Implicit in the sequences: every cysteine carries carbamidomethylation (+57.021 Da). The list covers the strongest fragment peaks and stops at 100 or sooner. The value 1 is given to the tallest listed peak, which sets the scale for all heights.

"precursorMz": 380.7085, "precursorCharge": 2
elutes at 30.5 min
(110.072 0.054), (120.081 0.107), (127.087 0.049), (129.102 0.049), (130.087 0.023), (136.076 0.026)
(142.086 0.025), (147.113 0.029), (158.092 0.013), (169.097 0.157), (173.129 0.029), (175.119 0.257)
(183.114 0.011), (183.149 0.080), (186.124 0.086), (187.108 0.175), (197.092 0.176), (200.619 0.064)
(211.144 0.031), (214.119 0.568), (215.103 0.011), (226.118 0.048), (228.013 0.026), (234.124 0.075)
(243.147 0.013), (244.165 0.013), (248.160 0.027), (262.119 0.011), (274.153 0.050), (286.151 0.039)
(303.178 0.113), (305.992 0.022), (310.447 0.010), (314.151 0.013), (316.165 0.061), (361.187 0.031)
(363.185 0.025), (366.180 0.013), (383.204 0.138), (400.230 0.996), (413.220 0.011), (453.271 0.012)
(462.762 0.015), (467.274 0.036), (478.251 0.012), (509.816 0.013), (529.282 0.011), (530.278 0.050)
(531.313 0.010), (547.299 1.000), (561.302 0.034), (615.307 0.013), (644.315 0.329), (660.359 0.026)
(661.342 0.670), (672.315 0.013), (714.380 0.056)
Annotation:
- y4, 547.299
- y3, 400.230
- y5, 661.342
- b2, 214.119
- y5-NH3, 644.315
- y1, 175.119
- b2-NH3, 197.092
- y3-NH3, 383.204
- y2, 303.178
- F immonium, 120.081
- a2, 186.124
- internal NF-CO, 234.124
- y4++, 274.153
- internal PQ, 226.118
- y2-NH3, 286.151
- b3, 361.187
- y1-NH3, 158.092
- internal NF, 262.119
Match: VNFPQR, 0.99
Formula: C34H53N11O9
Explained intensity: 78%
Protein: Nuclear RNA export factor 1 (NXF1, Q9UBU9)
Location: 16-21
Measured neutral mass: 759.402 Da
Order taken from the database: none

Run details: The sample was taken from Homo sapiens. Protein cleavage by trypsin. Fragment ions were generated by HCD.